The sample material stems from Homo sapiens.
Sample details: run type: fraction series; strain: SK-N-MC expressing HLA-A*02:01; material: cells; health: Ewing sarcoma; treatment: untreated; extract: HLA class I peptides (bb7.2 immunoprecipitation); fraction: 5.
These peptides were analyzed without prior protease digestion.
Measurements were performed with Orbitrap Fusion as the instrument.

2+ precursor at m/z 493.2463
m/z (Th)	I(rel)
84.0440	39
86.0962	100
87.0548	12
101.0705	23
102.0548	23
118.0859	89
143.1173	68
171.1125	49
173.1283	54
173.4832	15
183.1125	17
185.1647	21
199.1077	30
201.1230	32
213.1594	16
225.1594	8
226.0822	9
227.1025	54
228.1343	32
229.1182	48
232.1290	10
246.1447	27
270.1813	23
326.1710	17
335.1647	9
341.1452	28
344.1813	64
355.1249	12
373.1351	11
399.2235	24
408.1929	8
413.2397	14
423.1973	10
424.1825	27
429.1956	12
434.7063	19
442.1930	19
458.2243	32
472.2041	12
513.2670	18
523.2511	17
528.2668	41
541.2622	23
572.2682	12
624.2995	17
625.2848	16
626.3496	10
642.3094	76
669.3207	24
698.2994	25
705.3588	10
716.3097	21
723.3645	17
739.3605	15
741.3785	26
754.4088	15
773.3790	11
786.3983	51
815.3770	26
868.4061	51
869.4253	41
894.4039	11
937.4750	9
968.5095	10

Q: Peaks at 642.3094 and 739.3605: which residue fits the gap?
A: With a residue mass of 97.0528, proline (P) matches the gap of 97.0511.

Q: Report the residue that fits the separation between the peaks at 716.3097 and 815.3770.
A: Delta = 99.0673; match: valine (V) (residue mass 99.0684).

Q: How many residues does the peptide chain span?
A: Peptide length = 9 residues.

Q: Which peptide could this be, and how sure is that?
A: GLVEENPEV
Probability: 99%
Other possibilities: nothing close

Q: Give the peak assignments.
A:
* 118.0859 = y1
* 344.1813 = y3
* 458.2243 = y4
* 716.3097 = y6
* 815.3770 = y7
* 171.1125 = b2
* 270.1813 = b3
* 399.2235 = b4
* 528.2668 = b5
* 642.3094 = b6
* 739.3605 = b7
* 868.4061 = b8
* 229.1182 = y2-H2O
* 326.1710 = y3-H2O
* 698.2994 = y6-H2O
* 624.2995 = b6-H2O
* 625.2848 = b6-NH3
* 143.1173 = a2
* 199.1077 = int(PE-CO)
* 227.1025 = int(PE)
* 341.1452 = int(ENP)
* 355.1249 = int(EEN-H2O)
* 373.1351 = int(EEN)
* 472.2041 = int(VEEN)
* 84.0440 = immonium E-H2O
* 86.0962 = immonium L/I
* 87.0548 = immonium N
* 102.0548 = immonium E
Looks chimeric with: VIADGGIQNV, charge 2, m/z 493.27; its peaks: b2 213.1594, y2 232.1290, b6 513.2670, b7 626.3496, b8 754.4088, y8 773.3790